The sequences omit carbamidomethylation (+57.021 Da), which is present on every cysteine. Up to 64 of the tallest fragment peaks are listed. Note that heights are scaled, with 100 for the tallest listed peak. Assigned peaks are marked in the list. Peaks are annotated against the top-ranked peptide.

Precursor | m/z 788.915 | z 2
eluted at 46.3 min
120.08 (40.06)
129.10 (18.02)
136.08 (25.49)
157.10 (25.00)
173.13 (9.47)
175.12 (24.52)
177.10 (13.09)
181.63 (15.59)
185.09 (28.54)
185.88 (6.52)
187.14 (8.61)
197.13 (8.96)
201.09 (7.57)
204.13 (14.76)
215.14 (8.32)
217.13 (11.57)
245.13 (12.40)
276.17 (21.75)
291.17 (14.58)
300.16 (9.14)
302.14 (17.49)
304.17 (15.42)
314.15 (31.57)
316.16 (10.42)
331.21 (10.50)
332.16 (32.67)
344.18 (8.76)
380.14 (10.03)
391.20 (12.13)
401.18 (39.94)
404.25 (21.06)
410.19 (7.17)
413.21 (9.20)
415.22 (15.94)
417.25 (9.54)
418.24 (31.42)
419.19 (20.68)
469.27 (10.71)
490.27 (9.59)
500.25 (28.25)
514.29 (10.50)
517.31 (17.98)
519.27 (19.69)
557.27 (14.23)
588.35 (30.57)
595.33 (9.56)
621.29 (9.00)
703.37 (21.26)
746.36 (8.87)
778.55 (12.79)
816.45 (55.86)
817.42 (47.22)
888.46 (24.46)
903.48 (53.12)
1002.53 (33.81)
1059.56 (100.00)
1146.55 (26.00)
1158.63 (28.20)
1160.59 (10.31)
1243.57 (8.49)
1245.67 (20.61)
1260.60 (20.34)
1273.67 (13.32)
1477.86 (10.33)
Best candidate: no confident match

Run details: The biological material was derived from Mus musculus. The proteins underwent trypsin digestion. Fragmentation: HCD; instrument: Orbitrap Eclipse.